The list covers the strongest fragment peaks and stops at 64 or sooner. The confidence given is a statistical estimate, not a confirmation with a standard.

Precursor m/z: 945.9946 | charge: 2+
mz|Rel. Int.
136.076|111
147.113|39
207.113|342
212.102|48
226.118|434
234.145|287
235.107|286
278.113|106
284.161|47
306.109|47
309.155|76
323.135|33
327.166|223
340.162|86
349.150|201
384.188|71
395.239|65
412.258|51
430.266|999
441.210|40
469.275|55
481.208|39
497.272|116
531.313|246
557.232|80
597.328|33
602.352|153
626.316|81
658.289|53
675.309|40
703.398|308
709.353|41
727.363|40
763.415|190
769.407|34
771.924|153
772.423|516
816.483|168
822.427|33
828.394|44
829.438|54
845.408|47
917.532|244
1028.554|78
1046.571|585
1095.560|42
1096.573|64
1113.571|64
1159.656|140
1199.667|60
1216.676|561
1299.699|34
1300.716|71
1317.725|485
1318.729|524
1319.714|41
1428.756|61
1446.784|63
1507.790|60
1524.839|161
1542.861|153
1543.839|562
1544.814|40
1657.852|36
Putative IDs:
* AYNPQTGIETLTATPVSK (0.99)
Modifications: none
Formula: C83H135N21O29
Monoisotopic mass: 1889.9735 Da
Precursor mass error: +0.6 ppm
Matched intensity: 78%
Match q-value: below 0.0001
Precursor neutral mass: 1889.975 Da
Stretches of unproven order: A1-Y2, P4-Q5, P15-V16
Peak identities:
mz,ion
136.076,Y immonium
147.113,y1
207.113,a2
212.102,internal-NP
226.118,internal-PQ
234.145,y2
235.107,b2
278.113,internal-YN
284.161,internal-PVS
309.155,internal-PQT-H2O
327.166,internal-PQT
340.162,internal-NPQ
349.150,b3
384.188,internal-PQTG
412.258,y4-H2O
430.266,y4
441.210,internal-NPQT
497.272,internal-PQTGI
531.313,y5
557.232,b5-NH3
602.352,y6
626.316,internal-PQTGIE
658.289,b6-NH3
675.309,b6
703.398,y7
763.415,y15-NH3 2+
771.924,y15 2+
816.483,y8
828.394,b8-NH3
845.408,b8
917.532,y9
1028.554,y10-H2O
1046.571,y10
1159.656,y11
1216.676,y12
1317.725,y13
1318.729,y13 iso1
1428.756,y14-NH3
1524.839,y15-H2O
1657.852,b16

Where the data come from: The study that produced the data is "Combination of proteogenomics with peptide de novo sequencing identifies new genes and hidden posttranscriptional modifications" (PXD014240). The sample analysed here came from Sordaria macrospora. The sample was digested using trypsin.